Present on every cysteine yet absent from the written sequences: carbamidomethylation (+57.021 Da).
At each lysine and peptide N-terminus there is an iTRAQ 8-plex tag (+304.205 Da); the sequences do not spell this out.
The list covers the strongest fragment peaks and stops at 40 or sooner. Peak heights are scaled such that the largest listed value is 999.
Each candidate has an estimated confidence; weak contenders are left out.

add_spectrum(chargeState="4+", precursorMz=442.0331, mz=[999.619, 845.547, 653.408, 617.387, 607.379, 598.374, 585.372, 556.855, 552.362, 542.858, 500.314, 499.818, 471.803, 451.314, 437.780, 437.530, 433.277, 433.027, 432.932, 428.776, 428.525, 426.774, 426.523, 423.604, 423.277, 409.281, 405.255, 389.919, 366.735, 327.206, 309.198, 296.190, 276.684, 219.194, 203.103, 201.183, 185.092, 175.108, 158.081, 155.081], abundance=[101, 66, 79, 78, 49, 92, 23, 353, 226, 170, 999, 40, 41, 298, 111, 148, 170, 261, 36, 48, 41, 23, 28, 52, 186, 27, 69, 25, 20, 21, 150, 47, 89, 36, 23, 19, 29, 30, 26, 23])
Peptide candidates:
1. RLGTLPGLTTK - 0.99
Calculated monoisotopic mass: 1764.1083 Da | Precursor mass error: -2.8 ppm | Matched intensity: 69% | Bonds covered: 7 of 10 | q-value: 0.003 | Taxon: Phaeodactylum tricornutum
Annotated peaks: 451.314 y1 | 552.362 y2 | 276.684 y2++ | 653.408 y3 | 327.206 y3++ | 366.735 b4++ | 845.547 b5 | 423.277 b5++ | 471.803 b6++ | 999.619 b7 | 500.314 b7++ | 556.855 b8++ | 607.379 b9++ | 598.374 b9-H2O++ | 437.530 prec-H2O++++ | 437.780 prec-NH3++++ | 155.081 int. PG | 175.108 int. TT-CO | 185.092 int. TT-H2O | 203.103 int. TT

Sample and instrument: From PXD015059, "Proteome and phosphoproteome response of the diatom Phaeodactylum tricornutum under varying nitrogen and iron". Organism(s): Phaeodactylum tricornutum. Recorded for this sample: material: cells. Protease: trypsin. Measurements were performed with LTQ Orbitrap Velos as the instrument.